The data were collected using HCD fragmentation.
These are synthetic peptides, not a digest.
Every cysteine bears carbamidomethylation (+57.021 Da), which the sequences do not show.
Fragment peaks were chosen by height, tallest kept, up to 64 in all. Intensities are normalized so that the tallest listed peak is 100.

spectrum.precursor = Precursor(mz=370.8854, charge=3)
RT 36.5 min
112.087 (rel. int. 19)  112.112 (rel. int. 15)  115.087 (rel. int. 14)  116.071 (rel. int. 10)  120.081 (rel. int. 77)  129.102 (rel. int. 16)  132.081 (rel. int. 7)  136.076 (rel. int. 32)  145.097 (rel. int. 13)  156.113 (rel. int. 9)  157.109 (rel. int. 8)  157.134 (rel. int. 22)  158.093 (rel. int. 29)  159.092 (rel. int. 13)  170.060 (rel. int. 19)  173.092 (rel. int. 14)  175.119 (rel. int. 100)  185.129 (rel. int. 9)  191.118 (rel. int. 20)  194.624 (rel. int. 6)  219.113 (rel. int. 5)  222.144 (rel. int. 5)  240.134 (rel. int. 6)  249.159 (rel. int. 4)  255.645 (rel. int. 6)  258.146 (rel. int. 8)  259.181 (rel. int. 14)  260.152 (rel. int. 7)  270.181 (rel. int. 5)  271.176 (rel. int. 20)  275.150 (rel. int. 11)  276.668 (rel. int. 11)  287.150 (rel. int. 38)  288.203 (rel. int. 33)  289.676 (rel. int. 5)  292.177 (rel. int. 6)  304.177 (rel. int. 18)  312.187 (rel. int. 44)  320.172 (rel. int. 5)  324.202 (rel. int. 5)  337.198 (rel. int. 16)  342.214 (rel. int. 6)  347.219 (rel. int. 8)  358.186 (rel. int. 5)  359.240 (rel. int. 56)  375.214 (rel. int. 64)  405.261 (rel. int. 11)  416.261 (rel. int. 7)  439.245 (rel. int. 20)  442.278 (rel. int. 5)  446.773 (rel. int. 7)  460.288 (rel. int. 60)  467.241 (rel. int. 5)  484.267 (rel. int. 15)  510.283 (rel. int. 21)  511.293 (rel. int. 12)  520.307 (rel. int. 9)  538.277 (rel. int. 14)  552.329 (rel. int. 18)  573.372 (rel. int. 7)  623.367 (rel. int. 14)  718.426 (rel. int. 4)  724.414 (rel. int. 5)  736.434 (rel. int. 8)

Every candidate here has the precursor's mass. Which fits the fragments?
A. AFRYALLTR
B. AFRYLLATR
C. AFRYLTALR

AFRYLTALR (C).

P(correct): 0.99
Explained peaks:
112.09,Imm-R-NH3
120.08,Imm-F
136.08,Imm-Y
145.10,int TA-CO
157.11,y1-H2O
157.13,int AL-CO
158.09,y1-NH3
173.09,int TA
175.12,y1
185.13,int AL
191.12,a2
219.11,b2
271.18,y2-NH3
288.20,y2
292.18,int RY-CO
304.18,int FR
320.17,int RY
342.21,y3-NH3
347.22,a3
358.19,b3-NH3
359.24,y3
375.21,b3
442.28,y4-H2O
446.77,y7++
460.29,y4
467.24,int FRY
510.28,a4
520.31,y8++
538.28,b4
573.37,y5
718.43,y6-H2O
736.43,y6